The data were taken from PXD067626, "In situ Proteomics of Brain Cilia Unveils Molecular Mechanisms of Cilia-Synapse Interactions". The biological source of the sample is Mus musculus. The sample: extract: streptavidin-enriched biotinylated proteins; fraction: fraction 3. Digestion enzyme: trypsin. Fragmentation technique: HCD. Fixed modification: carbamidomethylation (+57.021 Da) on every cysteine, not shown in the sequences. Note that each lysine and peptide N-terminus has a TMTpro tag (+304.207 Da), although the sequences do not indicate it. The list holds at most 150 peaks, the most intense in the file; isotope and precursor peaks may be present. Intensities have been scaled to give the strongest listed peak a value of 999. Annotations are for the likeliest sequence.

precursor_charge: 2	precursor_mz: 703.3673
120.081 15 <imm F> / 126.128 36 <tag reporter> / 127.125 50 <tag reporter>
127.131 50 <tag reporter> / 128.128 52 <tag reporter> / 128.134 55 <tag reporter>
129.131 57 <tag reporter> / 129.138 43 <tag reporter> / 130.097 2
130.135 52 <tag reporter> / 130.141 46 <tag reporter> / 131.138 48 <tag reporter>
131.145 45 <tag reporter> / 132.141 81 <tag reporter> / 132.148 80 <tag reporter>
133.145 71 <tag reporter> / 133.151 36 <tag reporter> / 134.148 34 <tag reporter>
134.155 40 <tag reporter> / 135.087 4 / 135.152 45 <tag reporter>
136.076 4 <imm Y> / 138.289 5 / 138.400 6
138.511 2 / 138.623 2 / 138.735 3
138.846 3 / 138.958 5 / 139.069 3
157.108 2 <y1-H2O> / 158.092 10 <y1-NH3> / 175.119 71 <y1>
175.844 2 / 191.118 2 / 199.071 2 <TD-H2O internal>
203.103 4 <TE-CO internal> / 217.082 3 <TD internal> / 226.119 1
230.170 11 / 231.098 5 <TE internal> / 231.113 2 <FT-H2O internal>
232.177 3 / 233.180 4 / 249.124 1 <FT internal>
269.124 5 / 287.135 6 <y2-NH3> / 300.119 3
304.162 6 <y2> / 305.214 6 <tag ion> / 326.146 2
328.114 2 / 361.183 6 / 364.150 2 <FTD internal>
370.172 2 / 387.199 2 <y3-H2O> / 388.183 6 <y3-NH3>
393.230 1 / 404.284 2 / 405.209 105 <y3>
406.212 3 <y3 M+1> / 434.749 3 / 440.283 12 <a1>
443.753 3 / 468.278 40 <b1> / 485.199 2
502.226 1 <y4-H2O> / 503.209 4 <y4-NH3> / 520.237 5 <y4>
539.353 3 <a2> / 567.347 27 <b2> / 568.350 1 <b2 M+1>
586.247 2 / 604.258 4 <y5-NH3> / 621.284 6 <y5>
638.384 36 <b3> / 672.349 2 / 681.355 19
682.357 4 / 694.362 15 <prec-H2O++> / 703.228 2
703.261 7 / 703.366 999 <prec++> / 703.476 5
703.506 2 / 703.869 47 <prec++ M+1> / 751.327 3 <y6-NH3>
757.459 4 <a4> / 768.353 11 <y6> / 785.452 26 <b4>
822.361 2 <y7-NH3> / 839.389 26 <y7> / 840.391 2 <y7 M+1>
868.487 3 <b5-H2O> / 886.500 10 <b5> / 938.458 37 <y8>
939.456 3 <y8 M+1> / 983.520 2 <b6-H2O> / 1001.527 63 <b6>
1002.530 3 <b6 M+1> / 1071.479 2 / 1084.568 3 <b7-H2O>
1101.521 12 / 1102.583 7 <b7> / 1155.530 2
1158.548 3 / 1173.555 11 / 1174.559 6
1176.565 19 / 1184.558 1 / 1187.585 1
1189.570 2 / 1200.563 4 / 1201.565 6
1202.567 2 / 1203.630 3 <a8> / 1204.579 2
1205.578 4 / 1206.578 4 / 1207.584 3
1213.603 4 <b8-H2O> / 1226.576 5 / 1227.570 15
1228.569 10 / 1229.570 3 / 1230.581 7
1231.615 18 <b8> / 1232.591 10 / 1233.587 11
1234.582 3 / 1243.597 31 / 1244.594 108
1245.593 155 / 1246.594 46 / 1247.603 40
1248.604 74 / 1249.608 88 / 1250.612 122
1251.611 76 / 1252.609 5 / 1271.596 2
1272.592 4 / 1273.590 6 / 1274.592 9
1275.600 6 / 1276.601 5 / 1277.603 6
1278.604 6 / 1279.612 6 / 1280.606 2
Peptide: YVAFTDTER (confident, 99%)
Modifications: only the fixed ones | Molecular formula: C57[13C]7H97N13[15N]2O20 | Calculated mass: 1404.7210 Da | Precursor error: -0.7 ppm | Bonds covered: 8 of 8 | Neutral mass: 1404.720 Da | Termini: one end was not made by the enzyme